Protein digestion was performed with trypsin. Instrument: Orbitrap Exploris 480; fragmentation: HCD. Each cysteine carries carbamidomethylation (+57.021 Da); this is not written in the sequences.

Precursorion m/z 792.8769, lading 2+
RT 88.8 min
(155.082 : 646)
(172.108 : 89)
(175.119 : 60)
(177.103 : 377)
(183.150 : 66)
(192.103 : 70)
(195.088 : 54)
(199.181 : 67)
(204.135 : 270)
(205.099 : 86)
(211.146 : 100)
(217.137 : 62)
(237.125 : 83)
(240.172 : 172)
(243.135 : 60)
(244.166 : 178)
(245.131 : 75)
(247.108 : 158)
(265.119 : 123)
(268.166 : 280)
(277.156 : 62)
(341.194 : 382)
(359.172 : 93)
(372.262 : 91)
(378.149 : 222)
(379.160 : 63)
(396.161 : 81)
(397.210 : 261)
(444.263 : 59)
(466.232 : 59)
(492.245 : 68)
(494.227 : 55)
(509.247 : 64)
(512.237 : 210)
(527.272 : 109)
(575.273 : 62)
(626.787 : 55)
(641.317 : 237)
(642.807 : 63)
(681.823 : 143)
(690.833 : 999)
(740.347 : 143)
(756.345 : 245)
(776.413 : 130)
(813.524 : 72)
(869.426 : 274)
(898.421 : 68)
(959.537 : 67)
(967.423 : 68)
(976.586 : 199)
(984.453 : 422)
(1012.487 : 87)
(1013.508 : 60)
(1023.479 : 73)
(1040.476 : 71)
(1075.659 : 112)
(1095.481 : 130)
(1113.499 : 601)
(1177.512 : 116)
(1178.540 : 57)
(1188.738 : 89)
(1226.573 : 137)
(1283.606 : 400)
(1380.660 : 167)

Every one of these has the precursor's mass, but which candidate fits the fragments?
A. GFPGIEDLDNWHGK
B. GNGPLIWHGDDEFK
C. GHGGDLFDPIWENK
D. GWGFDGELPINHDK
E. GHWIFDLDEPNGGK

Candidate A. The b and y ions that match come to 14 for A, 0 for B, 1 for C, 1 for D and 7 for E.

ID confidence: 99%
Annotated peaks:
155.082  int(PG)
177.103  a2
195.088  int(HG)
204.135  y2
205.099  b2
243.135  int(IE)
245.131  int(FP)
268.166  int(PGI)
341.194  y3
359.172  b4
397.210  int(PGIE)
512.237  int(PGIED)
527.272  y4
641.317  y5
681.823  y12-H2O^2
690.833  y12^2
756.345  y6
869.426  y7
967.423  y8-NH3
984.453  y8
1040.476  b10-H2O
1095.481  y9-H2O
1113.499  y9
1226.573  y10
1283.606  y11
1380.660  y12
Likely also present: YTMLVYNTLLKPK, charge 2, m/z 792.45; its peaks: y2 244.166, b2 265.119, y3 372.262, b3 396.161, b4 509.247, y7 813.524, y8 976.586, y9 1075.659, y10 1188.738